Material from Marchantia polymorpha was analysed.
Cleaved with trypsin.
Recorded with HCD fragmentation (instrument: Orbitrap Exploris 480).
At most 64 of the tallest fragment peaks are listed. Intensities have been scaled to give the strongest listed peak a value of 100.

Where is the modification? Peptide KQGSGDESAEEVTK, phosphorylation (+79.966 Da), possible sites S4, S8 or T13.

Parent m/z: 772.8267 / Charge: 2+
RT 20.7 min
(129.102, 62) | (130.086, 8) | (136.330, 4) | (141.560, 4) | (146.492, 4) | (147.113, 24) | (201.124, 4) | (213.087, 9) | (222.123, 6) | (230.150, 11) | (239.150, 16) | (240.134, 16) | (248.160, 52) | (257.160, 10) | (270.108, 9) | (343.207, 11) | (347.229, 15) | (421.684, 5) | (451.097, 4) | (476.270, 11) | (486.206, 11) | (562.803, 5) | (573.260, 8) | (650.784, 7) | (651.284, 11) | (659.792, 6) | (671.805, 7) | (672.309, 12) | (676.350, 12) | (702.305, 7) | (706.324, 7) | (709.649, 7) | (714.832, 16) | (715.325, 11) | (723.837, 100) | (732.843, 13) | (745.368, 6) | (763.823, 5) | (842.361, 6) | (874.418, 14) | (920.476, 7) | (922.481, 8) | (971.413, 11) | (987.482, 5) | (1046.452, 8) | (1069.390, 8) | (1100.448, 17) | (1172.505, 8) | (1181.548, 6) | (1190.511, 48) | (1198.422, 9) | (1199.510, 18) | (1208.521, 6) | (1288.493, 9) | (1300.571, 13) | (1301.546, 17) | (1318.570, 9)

The ion evidence from b(6)+ at 573.260 and b(7)+ at 702.305 matches a modified S8 and not a modification on S4. Looking at y(2)+ at 248.160, y(3)+ at 347.229 and y(6)+ at 676.350, the match is with S8, not with T13. It is on S8, making the peptide KQGSGDES(+79.97)AEEVTK.

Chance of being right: 0.99
Labelled peaks: 129.102 (y(1)-H2O+), 130.086 (y(1)-NH3+), 147.113 (y(1)+), 201.124 (internal VT), 230.150 (y(2)-H2O+), 239.150 (b(2)-H2O+), 240.134 (b(2)-NH3+), 248.160 (y(2)+), 257.160 (b(2)+), 347.229 (y(3)+), 421.684 (b(9)-H3PO4++), 476.270 (y(4)+), 486.206 (b(10)-H3PO4++), 573.260 (b(6)+), 650.784 (b(13)-H3PO4++), 651.284 (b(13)-H3PO4++ 13C), 659.792 (y(13)-H3PO4++), 676.350 (y(6)+), 702.305 (b(7)+), 723.837 (prec-H3PO4++), 745.368 (y(7)-H3PO4+), 763.823 (prec-H2O++), 842.361 (b(9)-H3PO4+), 874.418 (y(8)-H3PO4+), 971.413 (b(10)-H3PO4+), 1046.452 (y(10)-H3PO4+), 1069.390 (b(10)+), 1100.448 (b(11)-H3PO4+), 1190.511 (y(12)-H3PO4+), 1198.422 (b(11)+), 1199.510 (b(12)-H3PO4+), 1288.493 (y(12)+), 1300.571 (b(13)-H3PO4+), 1318.570 (y(13)-H3PO4+)